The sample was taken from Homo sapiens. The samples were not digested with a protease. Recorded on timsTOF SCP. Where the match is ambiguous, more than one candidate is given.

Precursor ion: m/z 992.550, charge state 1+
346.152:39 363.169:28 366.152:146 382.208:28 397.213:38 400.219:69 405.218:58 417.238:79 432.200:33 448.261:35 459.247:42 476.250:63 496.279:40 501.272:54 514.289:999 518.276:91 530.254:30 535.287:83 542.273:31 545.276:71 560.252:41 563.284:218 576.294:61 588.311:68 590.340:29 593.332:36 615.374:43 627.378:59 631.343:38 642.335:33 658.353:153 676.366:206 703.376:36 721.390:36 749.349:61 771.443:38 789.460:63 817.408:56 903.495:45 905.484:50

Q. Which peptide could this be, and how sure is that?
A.
1. SLAQYLINA (0.99)

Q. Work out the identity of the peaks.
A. 593.332 [y5], 721.390 [y6 +Q], 400.219 [b4], 563.284 [b5 +Y], 676.366 [b6 +L], 789.460 [b7 +I], 903.495 [b8 +N], 382.208 [b4-H2O], 545.276 [b5-H2O], 658.353 [b6-H2O], 771.443 [b7-H2O], 535.287 [a5], 363.169 [internal-AQY], 405.218 [internal-QYL], 476.250 [internal-LAQY]

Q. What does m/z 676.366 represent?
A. The annotation at m/z 676.366 is b6, which stands for the first 6 residues (SLAQYL), charge 1+.